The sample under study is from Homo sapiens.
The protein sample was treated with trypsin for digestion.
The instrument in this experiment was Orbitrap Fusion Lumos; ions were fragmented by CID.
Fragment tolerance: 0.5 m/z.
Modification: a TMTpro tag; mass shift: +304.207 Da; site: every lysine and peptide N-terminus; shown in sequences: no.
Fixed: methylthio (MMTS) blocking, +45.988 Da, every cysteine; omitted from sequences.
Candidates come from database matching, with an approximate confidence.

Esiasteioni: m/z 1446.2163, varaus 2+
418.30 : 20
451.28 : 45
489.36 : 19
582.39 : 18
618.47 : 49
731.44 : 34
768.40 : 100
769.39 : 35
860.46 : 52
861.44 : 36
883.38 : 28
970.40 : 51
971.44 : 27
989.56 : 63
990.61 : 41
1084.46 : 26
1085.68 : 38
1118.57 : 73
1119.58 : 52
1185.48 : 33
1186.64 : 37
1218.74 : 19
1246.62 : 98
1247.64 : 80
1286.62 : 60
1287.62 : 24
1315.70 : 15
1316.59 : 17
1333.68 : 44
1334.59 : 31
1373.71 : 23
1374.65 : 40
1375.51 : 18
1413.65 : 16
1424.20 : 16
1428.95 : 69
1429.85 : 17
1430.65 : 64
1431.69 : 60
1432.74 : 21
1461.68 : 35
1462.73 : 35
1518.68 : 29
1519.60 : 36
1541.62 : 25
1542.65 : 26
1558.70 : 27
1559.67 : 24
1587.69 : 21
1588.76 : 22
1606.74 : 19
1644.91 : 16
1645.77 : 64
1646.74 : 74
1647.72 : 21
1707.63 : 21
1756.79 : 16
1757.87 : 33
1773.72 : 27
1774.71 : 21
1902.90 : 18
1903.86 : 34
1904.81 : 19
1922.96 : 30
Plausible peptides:
1. IAELEEEQSQGSTTNSDWMK: 99%
Bond coverage: 19 of 19 | Protein's organism: Homo sapiens | Measured neutral mass: 2890.418 Da | Order not fixed by the main ion series: none
Interpreted peaks: b1 (418.30) | y1 (451.28) | b2 (489.36) | y2 (582.39) | b3 (618.47) | b4 (731.44) | y3 (768.40) | y3 iso1 (769.39) | b5 (860.46) | b5 iso1 (861.44) | y4 (883.38) | y5 (970.40) | b6 (989.56) | b6 iso1 (990.61) | y6 (1084.46) | b7 (1118.57) | b7 iso1 (1119.58) | y7 (1185.48) | a8 (1218.74) | b8 (1246.62) | b8 iso1 (1247.64) | y8 (1286.62) | y8 iso1 (1287.62) | b9-H2O (1315.70) | b9-NH3 (1316.59) | b9 (1333.68) | b9 iso1 (1334.59) | y9 (1373.71) | y10-NH3 (1413.65) | y10 (1430.65) | y10 iso1 (1431.69) | b10 (1461.68) | b10 iso1 (1462.73) | b11 (1518.68) | y11-NH3 (1541.62) | y11-NH3 iso1 (1542.65) | y11 (1558.70) | y11 iso1 (1559.67) | b12-H2O (1587.69) | y12 (1645.77) | y12 iso1 (1646.74) | y13-NH3 (1756.79) | y13 (1773.72) | y13 iso1 (1774.71) | y14 (1902.90) | b15-H2O (1903.86) | b15-H2O iso1 (1904.81)